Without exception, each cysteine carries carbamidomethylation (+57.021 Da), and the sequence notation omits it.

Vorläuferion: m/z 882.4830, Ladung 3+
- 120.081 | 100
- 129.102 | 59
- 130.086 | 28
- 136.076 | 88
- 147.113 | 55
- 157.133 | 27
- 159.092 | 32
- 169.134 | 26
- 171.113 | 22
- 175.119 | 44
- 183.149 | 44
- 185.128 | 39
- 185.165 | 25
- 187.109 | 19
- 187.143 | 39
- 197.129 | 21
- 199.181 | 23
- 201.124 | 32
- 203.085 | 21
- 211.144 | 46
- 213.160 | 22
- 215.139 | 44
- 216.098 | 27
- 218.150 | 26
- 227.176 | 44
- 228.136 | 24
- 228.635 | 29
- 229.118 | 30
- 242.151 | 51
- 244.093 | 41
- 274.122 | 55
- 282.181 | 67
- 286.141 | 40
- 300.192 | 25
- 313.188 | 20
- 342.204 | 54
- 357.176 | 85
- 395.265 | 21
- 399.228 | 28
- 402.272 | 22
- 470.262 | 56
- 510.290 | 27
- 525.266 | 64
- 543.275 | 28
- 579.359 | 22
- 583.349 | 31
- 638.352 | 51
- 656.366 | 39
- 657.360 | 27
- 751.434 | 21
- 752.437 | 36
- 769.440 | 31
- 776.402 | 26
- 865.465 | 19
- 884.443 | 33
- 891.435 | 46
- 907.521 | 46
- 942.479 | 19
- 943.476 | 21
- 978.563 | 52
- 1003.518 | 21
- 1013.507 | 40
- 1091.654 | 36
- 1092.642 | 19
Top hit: MAALEGGAGALALASGAAAIAYTLQALAK - probable
Formula: C117H197N31O36S
Error: +0.5 ppm
Precursor neutral mass: 2644.427 Da
Annotation:
147.113 y1
218.150 y2
402.272 y4
907.521 y8
978.563 y9
1091.654 y10
203.085 b2
274.122 b3
942.479 b11
1013.507 b12
129.102 y1-H2O
130.086 y1-NH3
201.124 y2-NH3
216.098 ASG internal
242.151 GAL internal
244.093 EGG internal
313.188 LQA internal
357.176 LEGG internal
136.076 imm(Y)
943.476 b11+i

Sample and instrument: Digest: trypsin. MS instrument: Q Exactive HF | fragmentation: HCD.